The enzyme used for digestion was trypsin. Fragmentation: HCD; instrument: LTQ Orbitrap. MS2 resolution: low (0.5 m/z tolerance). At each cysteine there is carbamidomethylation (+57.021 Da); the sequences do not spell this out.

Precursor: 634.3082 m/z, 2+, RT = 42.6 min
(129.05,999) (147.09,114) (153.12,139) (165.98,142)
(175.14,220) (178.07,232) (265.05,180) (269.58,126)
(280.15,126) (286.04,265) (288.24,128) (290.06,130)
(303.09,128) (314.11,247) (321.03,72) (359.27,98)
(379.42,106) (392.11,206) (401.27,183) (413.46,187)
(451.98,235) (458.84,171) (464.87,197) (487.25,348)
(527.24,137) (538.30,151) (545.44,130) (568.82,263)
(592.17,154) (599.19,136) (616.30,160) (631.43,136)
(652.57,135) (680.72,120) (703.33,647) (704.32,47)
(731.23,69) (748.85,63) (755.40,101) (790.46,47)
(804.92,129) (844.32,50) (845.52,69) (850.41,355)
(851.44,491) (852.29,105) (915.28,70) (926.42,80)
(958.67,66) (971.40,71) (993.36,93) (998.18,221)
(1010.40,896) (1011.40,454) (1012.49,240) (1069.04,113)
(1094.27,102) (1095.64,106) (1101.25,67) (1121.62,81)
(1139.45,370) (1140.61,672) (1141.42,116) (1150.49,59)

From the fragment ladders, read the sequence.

The precursor, m/z 634.3082 with charge state 2+, has neutral mass 1266.602 Da.

The y series goes from the C-terminus, and its starting value is water plus a proton (19.018):
y1 175.14: +156.12 = R
y2 303.09: +127.95 = K/Q
y4 487.25: +184.16 = possibly A + L/I, or P + S (order not shown)
y5 616.30: +129.05 = E
y6 703.33: +87.03 = S
y7 850.41: +147.08 = F
y8 1010.40: +159.99 = C(+57.02)
y9 1139.45: +129.05 = E
The last y ion falls 128.16 short of MH+, which corresponds to K/Q

Combined: (K/Q)ECFSE(184.16 Da)(K/Q)R. These steps give only the mass of each gap.

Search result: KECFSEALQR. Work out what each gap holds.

184.16: AL, 184.121 by calculation
The whole peptide comes to 1266.603 Da, against 1266.602 measured.

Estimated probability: 99%
Peaks accounted for:
mz,ion
1010.40,y8
703.33,y6
1011.40,y8 isotope
1139.45,y9
850.41,y7
487.25,y4
175.14,y1
616.30,y5
303.09,y2
993.36,y8-17
704.32,y6 isotope